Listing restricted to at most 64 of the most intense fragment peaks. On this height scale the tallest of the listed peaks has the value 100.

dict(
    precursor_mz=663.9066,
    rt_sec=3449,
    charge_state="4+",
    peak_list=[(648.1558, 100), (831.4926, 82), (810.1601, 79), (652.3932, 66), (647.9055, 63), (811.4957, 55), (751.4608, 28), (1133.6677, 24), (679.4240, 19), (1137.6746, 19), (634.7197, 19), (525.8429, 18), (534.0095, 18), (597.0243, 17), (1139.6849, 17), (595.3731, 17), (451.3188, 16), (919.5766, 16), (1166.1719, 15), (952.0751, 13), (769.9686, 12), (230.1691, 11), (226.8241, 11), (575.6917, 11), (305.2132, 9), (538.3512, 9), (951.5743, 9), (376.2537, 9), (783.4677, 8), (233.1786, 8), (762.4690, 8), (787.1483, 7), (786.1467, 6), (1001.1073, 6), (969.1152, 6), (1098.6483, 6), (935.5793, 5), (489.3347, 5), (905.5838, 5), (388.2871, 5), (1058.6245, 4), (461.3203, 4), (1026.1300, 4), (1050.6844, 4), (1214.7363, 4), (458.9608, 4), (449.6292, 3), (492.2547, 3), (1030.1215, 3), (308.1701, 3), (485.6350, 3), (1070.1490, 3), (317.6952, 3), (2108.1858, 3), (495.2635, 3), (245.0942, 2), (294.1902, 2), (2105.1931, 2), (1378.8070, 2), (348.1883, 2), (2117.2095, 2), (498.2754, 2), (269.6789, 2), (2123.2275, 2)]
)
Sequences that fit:
1) (+304.21)-ALK(+304.21)EPARPM(+15.99)VAIVGGSK(+304.21) - almost certain
Modifications: a TMTpro tag on the N-terminus, a TMTpro tag on K3, oxidation on M9 and a TMTpro tag on K17 | Monoisotopic mass: 2651.5978 Da | Error: -0.2 ppm | Intensity explained: 48% | Residues the ladder does not order: P5-R7, P8-V10
Fragment annotation:
648.1558 → parent-CH4SO 4+ iso1
652.3932 → y4
647.9055 → parent-CH4SO 4+
751.4608 → y5
679.4240 → b7-NH3 2+
634.7197 → b12 3+
525.8429 → b4 2+
597.0243 → b11 3+
595.3731 → y3
451.3188 → y1
952.0751 → b12 2+ iso1
305.2132 → intact tag
538.3512 → y2
951.5743 → b12 2+
376.2537 → b1
1001.1073 → b13 2+
935.5793 → y7
489.3347 → b2
461.3203 → b3 2+
1050.6844 → b4
1214.7363 → y10-CH4SO
458.9608 → b7 3+
317.6952 → y4-H2O 2+
269.6789 → y2 2+

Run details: The protein sample was treated with trypsin for digestion. What were the spectra measured on? Orbitrap Fusion Lumos.